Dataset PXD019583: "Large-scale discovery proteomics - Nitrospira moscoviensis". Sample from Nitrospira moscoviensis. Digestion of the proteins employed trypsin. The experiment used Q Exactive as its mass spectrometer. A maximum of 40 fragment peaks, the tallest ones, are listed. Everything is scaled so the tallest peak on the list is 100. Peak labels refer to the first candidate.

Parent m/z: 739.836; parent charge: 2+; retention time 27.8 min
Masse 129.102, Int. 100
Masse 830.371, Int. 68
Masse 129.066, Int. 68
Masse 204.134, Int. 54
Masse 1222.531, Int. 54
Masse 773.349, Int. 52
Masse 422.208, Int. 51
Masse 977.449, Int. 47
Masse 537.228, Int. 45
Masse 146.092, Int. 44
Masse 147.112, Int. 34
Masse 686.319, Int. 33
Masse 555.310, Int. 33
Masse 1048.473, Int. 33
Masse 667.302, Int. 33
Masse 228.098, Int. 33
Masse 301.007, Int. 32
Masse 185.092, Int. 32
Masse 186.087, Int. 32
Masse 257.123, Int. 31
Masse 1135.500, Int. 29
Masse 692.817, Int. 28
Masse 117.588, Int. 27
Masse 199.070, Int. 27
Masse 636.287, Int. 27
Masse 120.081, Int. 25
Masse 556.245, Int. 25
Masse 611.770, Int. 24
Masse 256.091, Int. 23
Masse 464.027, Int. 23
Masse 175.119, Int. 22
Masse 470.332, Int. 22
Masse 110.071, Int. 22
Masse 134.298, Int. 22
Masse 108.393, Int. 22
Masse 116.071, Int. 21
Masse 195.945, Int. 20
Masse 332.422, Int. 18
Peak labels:
129.102  y1-H2O
830.371  y8
129.066  b2
204.134  y2
1222.531  y12
773.349  y7
422.208  y4
977.449  y9
537.228  y5
147.112  y1
1048.473  y10
667.302  y13-NH3++
186.087  internal GQ
257.123  b3
1135.500  y11
636.287  y6
120.081  immonium F
611.770  y12++
110.071  immonium H
Likeliest peptide: AGQSSAFGHVDSMGK
Conf.: very strong, 99%
Not ruled out: none found
Elemental formula: C61H95N19O22S; Bond coverage: 12 of 14; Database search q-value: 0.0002; Source protein: PKD/Chitinase domain-containing protein (NITMOv2_3663, A0A0K2GGH1); Protein's organism: Nitrospira moscoviensis; Order taken from the database: A1-G2, S12-M13